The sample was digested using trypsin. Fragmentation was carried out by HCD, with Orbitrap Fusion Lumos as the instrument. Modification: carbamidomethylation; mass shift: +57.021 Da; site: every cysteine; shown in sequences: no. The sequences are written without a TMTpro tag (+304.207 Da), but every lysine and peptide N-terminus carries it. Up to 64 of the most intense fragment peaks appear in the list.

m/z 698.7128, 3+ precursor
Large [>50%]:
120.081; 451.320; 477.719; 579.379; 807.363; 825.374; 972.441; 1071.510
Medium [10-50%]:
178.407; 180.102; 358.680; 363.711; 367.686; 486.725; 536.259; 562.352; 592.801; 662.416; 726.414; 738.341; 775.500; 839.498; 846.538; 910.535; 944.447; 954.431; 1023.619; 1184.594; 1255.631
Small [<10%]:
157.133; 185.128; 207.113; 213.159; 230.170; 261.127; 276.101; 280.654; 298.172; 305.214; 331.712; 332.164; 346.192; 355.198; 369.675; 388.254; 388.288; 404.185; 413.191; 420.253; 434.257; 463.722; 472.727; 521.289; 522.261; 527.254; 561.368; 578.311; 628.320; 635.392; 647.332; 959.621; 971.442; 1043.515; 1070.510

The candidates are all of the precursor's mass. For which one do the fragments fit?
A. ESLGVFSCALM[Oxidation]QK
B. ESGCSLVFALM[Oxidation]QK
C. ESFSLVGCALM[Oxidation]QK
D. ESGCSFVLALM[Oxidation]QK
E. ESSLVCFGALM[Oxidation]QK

ESGCSFVLALM[Oxidation]QK, candidate D. Match counts for b and y ions: 11 for A, 15 for B, 11 for C, 17 for D and 11 for E.

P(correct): 99%
Explained peaks: 120.081 -> imm(F) | 157.133 -> LA-CO internal | 185.128 -> LA internal | 213.159 -> VL internal | 261.127 -> LM[Oxidation] internal | 276.101 -> M[Oxidation]Q internal | 305.214 -> intact tag | 331.712 -> y3-CH4SO 2+ | 332.164 -> ALM[Oxidation] internal | 355.198 -> y3-NH3 2+ | 363.711 -> y3 2+ | 388.254 -> y4-CH4SO 2+ | 420.253 -> y4 2+ | 434.257 -> b1 | 451.320 -> y1 | 521.289 -> b2 | 561.368 -> y2-H2O | 562.352 -> y2-NH3 | 578.311 -> b3 | 579.379 -> y2 | 662.416 -> y3-CH4SO | 726.414 -> y3 | 738.341 -> b4 | 775.500 -> y4-CH4SO | 807.363 -> b5-H2O | 825.374 -> b5 | 839.498 -> y4 | 846.538 -> y5-CH4SO | 910.535 -> y5 | 944.447 -> a6 | 954.431 -> b6-H2O | 959.621 -> y6-CH4SO | 972.441 -> b6 | 1023.619 -> y6 | 1043.515 -> a7 | 1071.510 -> b7 | 1184.594 -> b8 | 1255.631 -> b9